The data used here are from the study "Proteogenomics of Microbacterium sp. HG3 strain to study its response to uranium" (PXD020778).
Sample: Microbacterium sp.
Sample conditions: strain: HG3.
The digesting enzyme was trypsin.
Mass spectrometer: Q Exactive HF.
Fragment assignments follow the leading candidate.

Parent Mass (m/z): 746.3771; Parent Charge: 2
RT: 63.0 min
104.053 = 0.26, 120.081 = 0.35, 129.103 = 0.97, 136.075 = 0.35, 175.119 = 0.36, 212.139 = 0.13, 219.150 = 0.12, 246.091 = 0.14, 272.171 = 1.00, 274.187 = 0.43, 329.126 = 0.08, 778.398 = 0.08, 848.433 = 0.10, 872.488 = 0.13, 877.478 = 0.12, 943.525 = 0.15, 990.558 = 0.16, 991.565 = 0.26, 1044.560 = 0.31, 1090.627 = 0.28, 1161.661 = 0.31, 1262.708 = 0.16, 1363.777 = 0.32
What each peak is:
ion	m/z
y1 +R	175.119
y2 +V	274.187
y8	872.488
y9 +A	943.525
y10 +T	1044.560
b2 +MN	246.091
b3-H2O	329.126
M immonium	104.053
Leading candidate: MNTTTAALDLADVR
How sure: probable, 90%
Modifications: none
Chemical formula: C61H106N18O23S
Calculated monoisotopic mass: 1490.7399 Da
Error: -0.2 ppm
Matched intensity: 28%
Backbone bonds with an ion: 6 of 13
Neutral mass: 1490.740 Da
Residues whose order the peaks leave open: M1-N2, A7-D12